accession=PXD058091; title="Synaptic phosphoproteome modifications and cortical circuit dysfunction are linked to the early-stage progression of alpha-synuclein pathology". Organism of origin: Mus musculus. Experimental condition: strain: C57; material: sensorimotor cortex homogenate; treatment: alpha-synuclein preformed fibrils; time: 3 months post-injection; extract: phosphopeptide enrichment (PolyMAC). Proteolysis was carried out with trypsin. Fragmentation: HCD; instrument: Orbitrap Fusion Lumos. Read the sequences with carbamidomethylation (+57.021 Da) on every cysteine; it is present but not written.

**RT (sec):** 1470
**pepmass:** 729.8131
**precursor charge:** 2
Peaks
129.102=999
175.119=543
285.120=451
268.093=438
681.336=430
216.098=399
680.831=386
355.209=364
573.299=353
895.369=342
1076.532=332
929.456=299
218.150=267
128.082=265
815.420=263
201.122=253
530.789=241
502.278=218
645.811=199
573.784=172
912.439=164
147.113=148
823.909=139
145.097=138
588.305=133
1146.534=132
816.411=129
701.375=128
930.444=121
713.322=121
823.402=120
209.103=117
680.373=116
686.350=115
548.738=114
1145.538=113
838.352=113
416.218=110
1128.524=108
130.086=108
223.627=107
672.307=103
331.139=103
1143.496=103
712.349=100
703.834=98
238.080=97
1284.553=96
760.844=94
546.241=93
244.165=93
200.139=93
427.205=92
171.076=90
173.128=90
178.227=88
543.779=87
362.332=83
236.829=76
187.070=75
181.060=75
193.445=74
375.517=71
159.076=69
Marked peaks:
147.113: y(1) +K
218.150: y(2) +A
355.209: y(3) +H
502.278: y(4) +F
701.375: y(6) +QA
815.420: y(7) +N
929.456: y(8) +N
1076.532: y(9) +F
216.098: b(2) +SQ
129.102: y(1)-H2O
130.086: y(1)-NH3
200.139: y(2)-H2O
201.122: y(2)-NH3
912.439: y(8)-NH3
1145.538: y(10)-H3PO4
285.120: b(3)-H3PO4
546.241: b(5)-H3PO4
1143.496: b(10)-H3PO4
680.831: precursor-H3PO4 2+
681.336: precursor-H3PO4 2+ isotope
1146.534: y(10)-H3PO4 isotope
Interpretation: SQS[Phospho]FNNQAFHAK
Confidence in the match: high
Other candidates: n/a
Mods: phosphorylation on S3
Molecular formula: C60H88N19O22P
Theoretical neutral mass: 1457.6089 Da
Error: +1.9 ppm
Matched intensity: 48%
Bonds covered: 9 of 11
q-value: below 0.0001
Species: Mus musculus